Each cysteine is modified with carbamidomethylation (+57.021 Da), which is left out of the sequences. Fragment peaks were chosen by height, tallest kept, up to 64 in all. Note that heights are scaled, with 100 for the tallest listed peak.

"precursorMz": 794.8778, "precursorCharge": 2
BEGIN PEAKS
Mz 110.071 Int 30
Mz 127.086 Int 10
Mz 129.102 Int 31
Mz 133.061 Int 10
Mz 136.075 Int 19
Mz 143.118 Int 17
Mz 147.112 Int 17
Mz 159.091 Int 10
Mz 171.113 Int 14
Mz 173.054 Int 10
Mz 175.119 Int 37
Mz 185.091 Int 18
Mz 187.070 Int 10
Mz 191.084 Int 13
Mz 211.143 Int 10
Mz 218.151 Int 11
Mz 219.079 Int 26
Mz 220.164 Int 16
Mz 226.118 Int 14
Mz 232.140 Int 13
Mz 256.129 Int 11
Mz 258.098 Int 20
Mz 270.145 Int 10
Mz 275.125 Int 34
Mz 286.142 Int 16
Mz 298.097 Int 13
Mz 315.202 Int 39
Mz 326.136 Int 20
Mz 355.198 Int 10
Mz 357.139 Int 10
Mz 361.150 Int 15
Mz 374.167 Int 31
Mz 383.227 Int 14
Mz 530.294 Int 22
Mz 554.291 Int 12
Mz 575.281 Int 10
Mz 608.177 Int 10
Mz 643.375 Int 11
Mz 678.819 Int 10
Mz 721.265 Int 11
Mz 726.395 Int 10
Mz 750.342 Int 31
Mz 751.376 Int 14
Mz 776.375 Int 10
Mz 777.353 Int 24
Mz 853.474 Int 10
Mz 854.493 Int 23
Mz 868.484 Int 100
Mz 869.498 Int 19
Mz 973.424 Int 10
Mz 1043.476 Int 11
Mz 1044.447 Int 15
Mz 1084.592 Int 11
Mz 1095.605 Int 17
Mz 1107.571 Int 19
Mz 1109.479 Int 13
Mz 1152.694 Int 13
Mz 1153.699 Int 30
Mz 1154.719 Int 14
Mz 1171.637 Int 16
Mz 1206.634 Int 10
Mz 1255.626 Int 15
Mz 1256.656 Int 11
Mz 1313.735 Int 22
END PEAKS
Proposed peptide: M[Oxidation]ADCGGLPQISQPAK
Assignment confidence: 0.99
Not ruled out: none close
Modified residues: oxidation on M1
Formula: C65H109N19O23S2
Theoretical neutral mass: 1587.7385 Da
Mass error: +1.6 ppm
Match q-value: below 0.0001
Protein: Protein NDRG1 (NDRG1, Q92597)
Species: Homo sapiens
Order taken from the database: M1-A2, P8-Q9, S11-Q12
Assigned peaks:
- y1, 147.11
- y2, 218.15
- y3, 315.20
- y5, 530.29
- y6, 643.38
- y8, 868.48
- y11, 1095.61
- y12, 1255.63
- b2, 219.08
- b6, 608.18
- b7, 721.27
- y1-H2O, 129.10
- a2, 191.08
- internal-PQISQ, 554.29

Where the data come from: The biological material was derived from Homo sapiens. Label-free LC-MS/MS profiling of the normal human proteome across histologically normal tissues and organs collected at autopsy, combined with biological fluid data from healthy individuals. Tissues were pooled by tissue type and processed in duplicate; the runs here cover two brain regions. Pulverized frozen autopsy tissue extracted with 0.2% RapiGest in ammonium bicarbonate, pooled by tissue type, reduced with DTT, alkylated with iodoacetamide, trypsin digested; label-free LC-MS/MS on Q Exactive HF-X. Sample details: material: frontal cortex; clinical group: normal. Cleavage enzyme: trypsin. Fragmentation technique: HCD.